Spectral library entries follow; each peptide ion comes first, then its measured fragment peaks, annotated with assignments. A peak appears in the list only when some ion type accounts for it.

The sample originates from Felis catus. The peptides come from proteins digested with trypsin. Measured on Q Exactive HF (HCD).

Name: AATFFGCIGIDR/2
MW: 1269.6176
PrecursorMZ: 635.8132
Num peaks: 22
115.087 17 a2+
120.081 74 imm(F)
143.082 23 b2+
143.117 27 IG-CO internal
158.093 6 y1-NH3+
171.112 21 IG internal
173.091 7 AT internal
175.119 70 y1+
201.123 13 ID-CO internal
221.127 48 TF-CO internal
226.118 36 b3-H2O+
229.117 8 ID internal
244.129 26 b3+
249.124 13 TF internal
273.119 16 y2-NH3+
286.139 27 GID internal
290.146 7 y2+
460.250 21 y4+
676.338 13 y6+
733.363 100 y7+
880.429 98 y8+
1027.498 36 y9+
Chance of being right: 99%

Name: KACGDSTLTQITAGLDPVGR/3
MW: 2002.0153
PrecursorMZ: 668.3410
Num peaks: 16
175.119 28 y1+
187.144 13 TL-CO internal
197.128 17 PV internal
215.138 11 TL internal
230.113 13 TQ internal
242.149 9 QI internal
428.261 100 y4+
543.289 9 y5+
645.262 5 b7-H2O+
663.280 15 b7+
713.392 29 y7+
776.360 19 b8+
784.430 22 y8+
877.408 8 b9+
885.476 27 y9+
1005.461 20 b10+
Chance of being right: 99%